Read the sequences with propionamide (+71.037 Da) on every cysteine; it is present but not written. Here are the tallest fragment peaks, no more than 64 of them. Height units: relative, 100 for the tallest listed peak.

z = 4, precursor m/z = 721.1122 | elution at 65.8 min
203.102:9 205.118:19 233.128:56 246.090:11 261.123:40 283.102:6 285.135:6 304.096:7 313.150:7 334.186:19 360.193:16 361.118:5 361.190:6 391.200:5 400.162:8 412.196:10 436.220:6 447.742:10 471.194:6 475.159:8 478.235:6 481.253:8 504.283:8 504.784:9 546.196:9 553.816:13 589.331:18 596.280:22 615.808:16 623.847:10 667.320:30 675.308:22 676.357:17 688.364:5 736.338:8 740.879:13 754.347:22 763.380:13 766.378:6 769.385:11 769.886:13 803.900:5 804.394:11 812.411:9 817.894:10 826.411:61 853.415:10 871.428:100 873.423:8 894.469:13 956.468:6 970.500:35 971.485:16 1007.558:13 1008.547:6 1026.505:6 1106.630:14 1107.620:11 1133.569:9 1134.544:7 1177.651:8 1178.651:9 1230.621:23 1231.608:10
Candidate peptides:
#1 TTQANKHIIVACEGNPYVPVHFDASV (99%)
Mods: only the fixed ones
Precursor mass error: -1.1 ppm
Species: Bos taurus
Precursor neutral mass: 2880.420 Da
Residues whose order the peaks leave open: Q3-H7, P19-V20, H21-A24, S25-V26
Identified fragments: y8 871.428; b15²⁺ 826.411; PY-CO internal 233.128; PY internal 261.123; y9 970.500; PVHFDA internal 667.320; y11 1230.621; y6 675.308; PVHFD internal 596.280; y2 205.118; PVH internal 334.186; b11²⁺ 589.331; b12²⁺ 676.357; PYV internal 360.193; y11²⁺ 615.808; b10 1106.630; b7-H2O 763.380; b14²⁺ M+1 769.886; b10²⁺ 553.816; b8 894.469; b13²⁺ 740.879; b9 1007.558; b14²⁺ 769.385; AC internal 246.090; y8-H2O 853.415; b8²⁺ 447.742; y22-H2O²⁺ 1231.608; b15-NH3²⁺ 817.894; b9²⁺ M+1 504.784; b2 203.102; b11 M+1 1178.651; y10 1133.569; CEGN internal 475.159; b11 1177.651; PVHF internal 481.253; b9²⁺ 504.283; HFD internal 400.162; b3-H2O 313.150; CE internal 304.096; y8²⁺ 436.220; b17²⁺ 956.468; HF internal 285.135; HFDA internal 471.194; b7²⁺ 391.200; CEG internal 361.118

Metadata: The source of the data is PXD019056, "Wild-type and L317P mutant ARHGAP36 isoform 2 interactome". Sample organism: Mus musculus. Sample conditions: strain: NIH-3T3; material: fibroblast cells; treatment: retroviral transduction of ARHGAP36-LAP; time: 24 hours after transduction; medium: DMEM with 10% calf serum; extract: LAP tandem affinity purification (anti-GFP and S-protein beads), on-bead digest. Peptides were produced with trypsin as the protease.